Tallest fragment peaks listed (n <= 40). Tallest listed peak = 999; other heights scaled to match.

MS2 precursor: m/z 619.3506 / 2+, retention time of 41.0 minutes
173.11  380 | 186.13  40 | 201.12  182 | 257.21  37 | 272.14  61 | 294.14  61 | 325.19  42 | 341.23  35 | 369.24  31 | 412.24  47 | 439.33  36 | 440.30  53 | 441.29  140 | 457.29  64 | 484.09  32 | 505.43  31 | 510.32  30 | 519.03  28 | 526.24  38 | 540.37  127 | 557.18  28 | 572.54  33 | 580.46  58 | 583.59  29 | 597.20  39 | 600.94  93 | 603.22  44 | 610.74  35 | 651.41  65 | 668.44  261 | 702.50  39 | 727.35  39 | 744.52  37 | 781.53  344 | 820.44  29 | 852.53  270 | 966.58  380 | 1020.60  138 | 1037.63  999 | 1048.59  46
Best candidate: SIANAIQVFFK
How sure: very strong
PTMs: none | Theoretical neutral mass: 1236.6867 Da | Precursor mass error: -0.0 ppm | Intensity explained: 80% | Bonds covered: 8 of 10 | Neutral mass: 1236.687 Da | Order taken from the database: S1-I2, F10-K11
Marked peaks: 173.11 [a2+], 201.12 [b2+], 272.14 [b3+], 294.14 [y2+], 369.24 [b4-NH3+], 439.33 [b5-H2O+], 440.30 [b5-NH3+], 441.29 [y3+], 457.29 [b5+], 540.37 [y4+], 651.41 [y5-NH3+], 668.44 [y5+], 781.53 [y6+], 852.53 [y7+], 966.58 [y8+], 1020.60 [y9-NH3+], 1037.63 [y9+]

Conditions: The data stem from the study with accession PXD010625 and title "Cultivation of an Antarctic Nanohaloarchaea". The sample: run type: fraction series; organism: Candidatus Nanohaloarchaeum antarcticus with Halorubrum lacusprofundi (enrichment co-culture); material: cells (whole cell protein extract); extract: SDS-PAGE gel slice, in-gel trypsin digest; fraction: gel slice 52-95 kDa. Digestion of the proteins employed trypsin. Run on Orbitrap Fusion Lumos. MS2 resolution: low (0.5 m/z tolerance).